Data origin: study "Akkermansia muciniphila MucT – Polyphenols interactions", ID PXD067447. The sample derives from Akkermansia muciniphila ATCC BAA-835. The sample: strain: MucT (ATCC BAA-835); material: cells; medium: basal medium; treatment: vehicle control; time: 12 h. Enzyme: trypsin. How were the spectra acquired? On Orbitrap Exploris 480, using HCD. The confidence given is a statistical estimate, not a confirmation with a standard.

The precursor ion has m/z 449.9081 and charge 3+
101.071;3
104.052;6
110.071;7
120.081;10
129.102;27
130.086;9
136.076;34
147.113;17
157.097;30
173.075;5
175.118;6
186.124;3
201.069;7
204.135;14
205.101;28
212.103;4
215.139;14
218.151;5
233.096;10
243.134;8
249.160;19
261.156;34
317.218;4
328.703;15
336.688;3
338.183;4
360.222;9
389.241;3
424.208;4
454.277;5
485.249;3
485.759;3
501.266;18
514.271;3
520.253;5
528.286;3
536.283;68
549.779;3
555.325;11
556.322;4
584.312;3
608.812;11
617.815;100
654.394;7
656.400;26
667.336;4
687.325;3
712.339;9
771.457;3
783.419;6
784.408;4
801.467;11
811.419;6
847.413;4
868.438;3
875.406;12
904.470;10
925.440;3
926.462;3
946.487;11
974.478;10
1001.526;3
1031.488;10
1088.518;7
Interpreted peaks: y1 (147.113), y2 (204.135), y3 (261.156), y4 (360.222), y7 (667.336), y9++ (485.759), y10++ (536.283), y11++ (617.815), y1-H2O (129.102), y1-NH3 (130.086), y2-H2O (186.124), y11-H2O++ (608.812), a2 (249.160), int. VG (157.097), F immonium (120.081), Y immonium (136.076)
Peptide: IYTRFSGYVGGK - 99%
PTMs: none; Molecular formula: C63H94N16O17; Calculated mass: 1346.6983 Da; Mass error: +3.1 ppm; Matched intensity: 53%; Bond coverage: 8 of 11; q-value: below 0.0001; Protein: Large ribosomal subunit protein uL13 (rplM, B2URH4); Organism: Akkermansia muciniphila; Residues the ladder does not order: R4-F5, S6-Y8